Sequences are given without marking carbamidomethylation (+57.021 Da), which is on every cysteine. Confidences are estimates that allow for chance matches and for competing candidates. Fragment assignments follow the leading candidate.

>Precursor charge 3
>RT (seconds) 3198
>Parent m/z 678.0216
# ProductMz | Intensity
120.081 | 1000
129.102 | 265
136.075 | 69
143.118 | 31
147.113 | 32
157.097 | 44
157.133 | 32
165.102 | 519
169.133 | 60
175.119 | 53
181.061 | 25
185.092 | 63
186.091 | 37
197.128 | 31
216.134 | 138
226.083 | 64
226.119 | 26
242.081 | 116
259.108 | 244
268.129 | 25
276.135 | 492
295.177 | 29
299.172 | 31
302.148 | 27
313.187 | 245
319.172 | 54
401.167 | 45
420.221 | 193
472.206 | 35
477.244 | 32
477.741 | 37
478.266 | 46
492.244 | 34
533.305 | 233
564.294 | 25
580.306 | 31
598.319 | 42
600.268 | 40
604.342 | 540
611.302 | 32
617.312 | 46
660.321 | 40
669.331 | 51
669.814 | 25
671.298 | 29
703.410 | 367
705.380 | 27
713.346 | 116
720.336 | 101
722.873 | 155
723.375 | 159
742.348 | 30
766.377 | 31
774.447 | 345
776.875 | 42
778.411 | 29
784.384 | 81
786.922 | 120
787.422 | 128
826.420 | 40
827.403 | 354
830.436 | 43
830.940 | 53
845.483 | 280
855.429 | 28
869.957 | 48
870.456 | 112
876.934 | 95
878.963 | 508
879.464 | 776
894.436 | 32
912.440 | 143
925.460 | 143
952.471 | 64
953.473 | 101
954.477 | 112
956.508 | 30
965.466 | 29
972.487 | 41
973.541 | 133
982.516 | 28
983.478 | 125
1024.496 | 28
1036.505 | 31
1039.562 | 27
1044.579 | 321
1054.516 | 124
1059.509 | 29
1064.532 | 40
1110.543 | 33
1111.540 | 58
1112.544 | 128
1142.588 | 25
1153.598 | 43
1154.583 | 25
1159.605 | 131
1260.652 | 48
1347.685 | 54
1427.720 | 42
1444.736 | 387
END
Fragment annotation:
ion	m/z
y1 +R	175.119
y3 +SG	319.172
y4 +T	420.221
y5 +L	533.305
y6 +A	604.342
y7 +V	703.410
y8 +A	774.447
y9 +A	845.483
y10 +Q	973.541
y11 +A	1044.579
y12 +N[Deamidated]	1159.605
y12²⁺	580.306
y13 +T	1260.652
y14 +S	1347.685
y15 +P	1444.736
y15²⁺	722.873
y16²⁺ +K	786.922
y17²⁺ +S	830.436
y18²⁺ +P	878.963
b2 +FQ	276.135
b10	1059.509
y3-NH3	302.148
y10-NH3	956.508
y10-H2O²⁺	478.266
y12-NH3	1142.588
y15-NH3	1427.720
y16-NH3²⁺	778.411
y18-H2O²⁺	869.957
y18-NH3²⁺	870.456
b2-NH3	259.108
b8-H2O	855.429
internal PS-CO	157.097
internal PS	185.092
internal SK	216.134
internal QP	226.119
internal PSK-H2O	295.177
internal PSK	313.187
internal PSTN[Deamidated]	401.167
internal PSTN[Deamidated]A	472.206
internal PSKPST	598.319
immonium F	120.081
y15²⁺ M+1	723.375
y16²⁺ M+1	787.422
y17²⁺ M+1	830.940
y18²⁺ M+1	879.464
Peptide call: FQPSKPSTN[Deamidated]AQAAVALTSGR, 99%
Calculated mass: 2031.0385 Da
Mass error: +2.2 ppm
Bond coverage: 17 of 19
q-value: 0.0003
Protein: SLH domain-containing protein (KIW84_022914, A0A9D4YFH8)
Position in protein: 325-344
Order not shown by the fragments: F1-Q2, S18-G19

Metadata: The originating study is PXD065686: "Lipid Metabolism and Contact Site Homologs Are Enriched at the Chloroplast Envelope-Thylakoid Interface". In terms of species, the sample is from Lathyrus oleraceus. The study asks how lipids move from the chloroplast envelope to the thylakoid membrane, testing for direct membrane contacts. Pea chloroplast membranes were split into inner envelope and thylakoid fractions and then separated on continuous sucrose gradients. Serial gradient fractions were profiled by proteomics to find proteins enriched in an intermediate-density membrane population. Experimental condition: material: chloroplast membrane fraction; extract: sucrose gradient membrane fraction, in-gel tryptic digest. The peptides come from proteins digested with trypsin. Instrument of acquisition: Orbitrap Eclipse.